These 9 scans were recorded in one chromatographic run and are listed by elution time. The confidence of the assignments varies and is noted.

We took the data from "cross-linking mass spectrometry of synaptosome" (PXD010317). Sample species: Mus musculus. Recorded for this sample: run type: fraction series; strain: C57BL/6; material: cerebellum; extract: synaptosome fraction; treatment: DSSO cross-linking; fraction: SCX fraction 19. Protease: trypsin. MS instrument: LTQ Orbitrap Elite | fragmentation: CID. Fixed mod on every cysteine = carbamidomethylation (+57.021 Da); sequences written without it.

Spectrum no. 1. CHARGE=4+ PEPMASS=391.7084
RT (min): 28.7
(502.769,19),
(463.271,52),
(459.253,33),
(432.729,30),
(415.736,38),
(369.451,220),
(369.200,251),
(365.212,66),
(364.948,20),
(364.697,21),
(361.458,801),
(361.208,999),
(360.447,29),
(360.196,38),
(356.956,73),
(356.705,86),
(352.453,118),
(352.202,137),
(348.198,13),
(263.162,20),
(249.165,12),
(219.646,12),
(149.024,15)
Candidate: unknown

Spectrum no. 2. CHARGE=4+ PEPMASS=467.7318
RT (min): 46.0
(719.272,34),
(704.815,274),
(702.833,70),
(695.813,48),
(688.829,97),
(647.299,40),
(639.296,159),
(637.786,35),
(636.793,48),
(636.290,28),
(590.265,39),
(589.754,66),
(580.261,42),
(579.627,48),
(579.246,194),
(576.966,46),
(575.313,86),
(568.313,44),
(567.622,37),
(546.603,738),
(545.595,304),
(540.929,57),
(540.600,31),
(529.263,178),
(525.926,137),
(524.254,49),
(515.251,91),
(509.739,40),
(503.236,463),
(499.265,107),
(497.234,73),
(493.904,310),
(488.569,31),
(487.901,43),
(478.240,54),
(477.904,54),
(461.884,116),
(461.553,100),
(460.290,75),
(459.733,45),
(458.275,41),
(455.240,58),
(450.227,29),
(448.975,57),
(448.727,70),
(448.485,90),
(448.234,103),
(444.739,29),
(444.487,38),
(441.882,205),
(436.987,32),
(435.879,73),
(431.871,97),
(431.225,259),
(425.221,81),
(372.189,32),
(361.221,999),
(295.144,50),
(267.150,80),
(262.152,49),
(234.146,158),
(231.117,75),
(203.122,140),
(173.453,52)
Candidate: unknown

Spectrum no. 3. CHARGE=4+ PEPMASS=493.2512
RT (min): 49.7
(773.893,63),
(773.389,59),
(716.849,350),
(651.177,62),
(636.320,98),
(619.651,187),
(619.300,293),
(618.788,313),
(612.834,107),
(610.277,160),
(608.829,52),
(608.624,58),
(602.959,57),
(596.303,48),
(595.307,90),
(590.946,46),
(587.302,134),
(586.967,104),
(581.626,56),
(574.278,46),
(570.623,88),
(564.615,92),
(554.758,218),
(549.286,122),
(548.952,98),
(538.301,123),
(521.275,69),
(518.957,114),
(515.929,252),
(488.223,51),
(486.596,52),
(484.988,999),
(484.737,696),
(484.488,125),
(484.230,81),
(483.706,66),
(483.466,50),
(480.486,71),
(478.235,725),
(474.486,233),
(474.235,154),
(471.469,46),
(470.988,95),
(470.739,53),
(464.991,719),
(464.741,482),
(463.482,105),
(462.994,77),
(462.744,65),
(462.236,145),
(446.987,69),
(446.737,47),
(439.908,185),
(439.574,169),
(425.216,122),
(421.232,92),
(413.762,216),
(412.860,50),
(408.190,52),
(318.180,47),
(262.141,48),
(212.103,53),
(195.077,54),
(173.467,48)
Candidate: no confident match

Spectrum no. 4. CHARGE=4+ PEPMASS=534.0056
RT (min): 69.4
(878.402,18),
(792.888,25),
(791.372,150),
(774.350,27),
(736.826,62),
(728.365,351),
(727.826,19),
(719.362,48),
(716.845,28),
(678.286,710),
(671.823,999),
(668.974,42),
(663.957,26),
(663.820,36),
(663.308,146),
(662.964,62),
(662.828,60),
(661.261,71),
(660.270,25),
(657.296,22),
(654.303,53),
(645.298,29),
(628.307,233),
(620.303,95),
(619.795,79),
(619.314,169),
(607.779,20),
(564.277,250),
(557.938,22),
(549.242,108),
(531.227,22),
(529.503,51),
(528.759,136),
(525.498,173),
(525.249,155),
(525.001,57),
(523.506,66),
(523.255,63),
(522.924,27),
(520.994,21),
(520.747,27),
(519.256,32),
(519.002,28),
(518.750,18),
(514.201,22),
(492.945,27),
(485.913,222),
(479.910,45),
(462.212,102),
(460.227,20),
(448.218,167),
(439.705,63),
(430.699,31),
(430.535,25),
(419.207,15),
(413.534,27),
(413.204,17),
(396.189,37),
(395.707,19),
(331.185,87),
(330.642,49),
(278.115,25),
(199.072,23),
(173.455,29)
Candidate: no peptide assigned

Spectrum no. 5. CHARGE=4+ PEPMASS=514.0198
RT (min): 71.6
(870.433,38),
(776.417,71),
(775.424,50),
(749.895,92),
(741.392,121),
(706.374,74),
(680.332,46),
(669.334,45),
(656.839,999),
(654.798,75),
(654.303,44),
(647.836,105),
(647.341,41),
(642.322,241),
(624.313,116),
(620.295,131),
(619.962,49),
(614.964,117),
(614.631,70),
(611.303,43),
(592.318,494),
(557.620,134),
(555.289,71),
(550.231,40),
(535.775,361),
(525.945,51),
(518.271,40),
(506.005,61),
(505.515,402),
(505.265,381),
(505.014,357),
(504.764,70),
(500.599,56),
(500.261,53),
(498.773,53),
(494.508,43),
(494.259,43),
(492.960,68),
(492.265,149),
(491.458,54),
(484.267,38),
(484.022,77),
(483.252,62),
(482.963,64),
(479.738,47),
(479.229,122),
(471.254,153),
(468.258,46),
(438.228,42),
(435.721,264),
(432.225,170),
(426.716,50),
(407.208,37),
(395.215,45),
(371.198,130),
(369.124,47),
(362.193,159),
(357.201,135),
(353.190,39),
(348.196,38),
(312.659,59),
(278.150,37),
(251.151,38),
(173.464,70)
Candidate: unidentified

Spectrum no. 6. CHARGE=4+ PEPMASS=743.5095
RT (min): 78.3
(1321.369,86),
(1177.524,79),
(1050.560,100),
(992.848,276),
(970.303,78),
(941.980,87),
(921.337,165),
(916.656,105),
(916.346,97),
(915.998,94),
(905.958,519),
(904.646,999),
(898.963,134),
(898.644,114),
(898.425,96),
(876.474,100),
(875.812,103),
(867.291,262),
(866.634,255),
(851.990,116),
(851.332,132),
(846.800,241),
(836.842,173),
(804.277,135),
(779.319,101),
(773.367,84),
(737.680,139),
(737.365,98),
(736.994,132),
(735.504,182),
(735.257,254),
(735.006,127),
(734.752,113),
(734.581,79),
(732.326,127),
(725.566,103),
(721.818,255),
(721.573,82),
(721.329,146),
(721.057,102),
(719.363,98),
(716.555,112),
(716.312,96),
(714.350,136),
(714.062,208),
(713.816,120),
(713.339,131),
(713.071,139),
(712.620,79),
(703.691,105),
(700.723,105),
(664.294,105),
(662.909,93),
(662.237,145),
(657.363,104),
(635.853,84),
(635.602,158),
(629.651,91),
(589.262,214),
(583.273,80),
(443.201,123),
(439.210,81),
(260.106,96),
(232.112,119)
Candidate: no reliable match

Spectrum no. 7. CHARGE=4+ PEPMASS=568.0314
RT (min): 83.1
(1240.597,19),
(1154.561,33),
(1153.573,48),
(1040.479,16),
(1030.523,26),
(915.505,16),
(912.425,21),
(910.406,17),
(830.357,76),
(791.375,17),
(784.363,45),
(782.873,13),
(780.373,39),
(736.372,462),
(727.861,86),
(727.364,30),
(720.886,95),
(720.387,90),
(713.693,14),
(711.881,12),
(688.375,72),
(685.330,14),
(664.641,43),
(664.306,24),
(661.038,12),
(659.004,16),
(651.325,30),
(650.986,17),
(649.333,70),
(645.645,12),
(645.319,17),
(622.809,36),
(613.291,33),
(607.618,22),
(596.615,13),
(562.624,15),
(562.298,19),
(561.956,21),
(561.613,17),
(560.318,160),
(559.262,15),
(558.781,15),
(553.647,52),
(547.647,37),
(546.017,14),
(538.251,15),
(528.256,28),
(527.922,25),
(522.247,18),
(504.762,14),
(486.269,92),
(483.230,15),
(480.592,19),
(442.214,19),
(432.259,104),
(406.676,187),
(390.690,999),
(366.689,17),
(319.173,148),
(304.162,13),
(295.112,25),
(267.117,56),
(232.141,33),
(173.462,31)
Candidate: unknown

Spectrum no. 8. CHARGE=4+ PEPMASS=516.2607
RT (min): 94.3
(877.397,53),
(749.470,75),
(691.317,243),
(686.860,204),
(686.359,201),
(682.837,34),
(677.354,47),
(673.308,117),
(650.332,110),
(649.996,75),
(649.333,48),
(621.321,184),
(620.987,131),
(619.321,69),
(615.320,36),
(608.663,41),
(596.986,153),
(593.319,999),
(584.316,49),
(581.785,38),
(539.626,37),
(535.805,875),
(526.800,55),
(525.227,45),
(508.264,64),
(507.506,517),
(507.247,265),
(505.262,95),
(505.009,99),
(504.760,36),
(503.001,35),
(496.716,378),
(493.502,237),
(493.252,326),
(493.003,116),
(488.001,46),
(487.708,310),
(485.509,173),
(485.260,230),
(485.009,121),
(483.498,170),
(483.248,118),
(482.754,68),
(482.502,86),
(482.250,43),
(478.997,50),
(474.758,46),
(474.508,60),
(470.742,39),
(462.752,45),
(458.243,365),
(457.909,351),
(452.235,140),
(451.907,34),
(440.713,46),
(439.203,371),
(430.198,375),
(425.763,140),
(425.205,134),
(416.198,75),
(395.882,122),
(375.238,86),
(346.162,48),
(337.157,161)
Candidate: unknown

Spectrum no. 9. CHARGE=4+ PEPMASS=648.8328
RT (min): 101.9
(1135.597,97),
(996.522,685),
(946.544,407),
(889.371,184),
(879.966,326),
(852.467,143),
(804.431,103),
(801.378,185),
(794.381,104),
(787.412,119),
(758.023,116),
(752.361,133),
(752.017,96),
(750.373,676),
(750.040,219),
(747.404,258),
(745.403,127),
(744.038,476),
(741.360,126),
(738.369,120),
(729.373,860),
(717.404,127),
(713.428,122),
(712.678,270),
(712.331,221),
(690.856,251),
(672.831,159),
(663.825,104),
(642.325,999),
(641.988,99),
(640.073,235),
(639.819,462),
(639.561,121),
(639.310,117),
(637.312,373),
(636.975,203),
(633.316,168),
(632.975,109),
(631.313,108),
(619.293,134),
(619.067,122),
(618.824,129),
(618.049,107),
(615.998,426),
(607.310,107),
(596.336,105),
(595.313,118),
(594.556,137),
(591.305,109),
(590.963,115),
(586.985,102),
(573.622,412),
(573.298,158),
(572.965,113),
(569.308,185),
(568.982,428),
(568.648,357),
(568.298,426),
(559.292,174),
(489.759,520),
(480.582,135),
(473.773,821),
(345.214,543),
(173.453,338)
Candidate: RALEEGSRESGATIPSFMNTIPTK
Match probability: 0.35
Other possibilities: something unlisted, probability 0.65
Fragment ions:
- 345.214: y(3)+
- 804.431: y(7)+
- 568.298: y(10)++
- 672.831: b(13)++
- 729.373: b(14)++
- 750.040: b(21)+++
- 787.412: y(7)-NH3+
- 559.292: y(10)-H2O++
- 639.310: b(6)-NH3+
- 663.825: b(13)-H2O++